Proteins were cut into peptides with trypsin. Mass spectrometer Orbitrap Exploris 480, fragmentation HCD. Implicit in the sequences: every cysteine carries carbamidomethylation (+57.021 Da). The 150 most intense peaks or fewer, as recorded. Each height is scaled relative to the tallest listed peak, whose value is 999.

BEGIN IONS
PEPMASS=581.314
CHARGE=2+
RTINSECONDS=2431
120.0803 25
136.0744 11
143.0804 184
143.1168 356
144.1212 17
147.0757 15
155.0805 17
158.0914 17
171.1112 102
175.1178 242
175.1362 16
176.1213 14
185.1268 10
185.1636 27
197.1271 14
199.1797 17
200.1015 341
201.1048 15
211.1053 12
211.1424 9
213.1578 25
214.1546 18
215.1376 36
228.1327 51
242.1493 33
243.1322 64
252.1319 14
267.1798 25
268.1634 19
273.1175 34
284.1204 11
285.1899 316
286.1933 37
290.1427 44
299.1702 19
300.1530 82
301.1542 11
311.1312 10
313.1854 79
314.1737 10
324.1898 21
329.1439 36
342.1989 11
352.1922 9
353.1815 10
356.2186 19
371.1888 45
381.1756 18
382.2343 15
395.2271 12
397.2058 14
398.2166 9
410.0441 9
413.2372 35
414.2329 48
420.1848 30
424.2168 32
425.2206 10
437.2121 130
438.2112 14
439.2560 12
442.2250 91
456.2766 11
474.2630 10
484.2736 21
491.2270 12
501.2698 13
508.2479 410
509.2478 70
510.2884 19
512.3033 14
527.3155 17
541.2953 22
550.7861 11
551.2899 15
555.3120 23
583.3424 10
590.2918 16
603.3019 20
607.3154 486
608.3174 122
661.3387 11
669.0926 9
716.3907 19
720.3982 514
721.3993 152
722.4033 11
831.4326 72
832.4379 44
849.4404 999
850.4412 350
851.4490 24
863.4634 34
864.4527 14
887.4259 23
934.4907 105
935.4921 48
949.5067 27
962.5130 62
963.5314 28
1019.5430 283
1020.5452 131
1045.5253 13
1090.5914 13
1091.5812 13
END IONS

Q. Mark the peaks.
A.
m/z 175.1178: y1+
m/z 290.1427: y2+
m/z 437.2121: y3+
m/z 508.2479: y4+
m/z 607.3154: y5+
m/z 720.3982: y6+
m/z 849.4404: y7+
m/z 962.5130: y8+
m/z 1019.5430: y9+
m/z 1090.5914: y10+
m/z 143.0804: b2+
m/z 200.1015: b3+
m/z 313.1854: b4+
m/z 442.2250: b5+
m/z 555.3120: b6+
m/z 158.0914: y1-NH3+
m/z 273.1175: y2-NH3+
m/z 420.1848: y3-NH3+
m/z 491.2270: y4-NH3+
m/z 590.2918: y5-NH3+
m/z 352.1922: y6-NH3++
m/z 831.4326: y7-H2O+
m/z 501.2698: y9-H2O++
m/z 424.2168: b5-H2O+
m/z 285.1899: a4+
m/z 414.2329: a5+
m/z 527.3155: a6+
m/z 143.1168: internal-GI-CO
m/z 171.1112: internal-GI
m/z 185.1636: internal-LV-CO
m/z 213.1578: internal-LV
m/z 215.1376: internal-IE-CO
m/z 242.1493: internal-AGI
m/z 243.1322: internal-IE
m/z 300.1530: internal-GIE
m/z 324.1898: internal-ELV-H2O
m/z 342.1989: internal-ELV
m/z 356.2186: internal-IEL
m/z 371.1888: internal-AGIE
m/z 413.2372: internal-GIEL
m/z 120.0803: F immonium
m/z 144.1212: internal-GI-CO M+1
m/z 176.1213: y1+ M+1
m/z 201.1048: b3+ M+1
m/z 286.1933: a4+ M+1
m/z 301.1542: internal-GIE M+1
m/z 425.2206: b5-H2O+ M+1
m/z 438.2112: y3+ M+1
m/z 509.2478: y4+ M+1
m/z 608.3174: y5+ M+1
m/z 721.3993: y6+ M+1
m/z 722.4033: y6+ M+2
m/z 832.4379: y7-H2O+ M+1
m/z 850.4412: y7+ M+1
m/z 851.4490: y7+ M+2
m/z 1020.5452: y9+ M+1

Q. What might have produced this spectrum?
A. AAGIELVAFDR
Match probability: 99%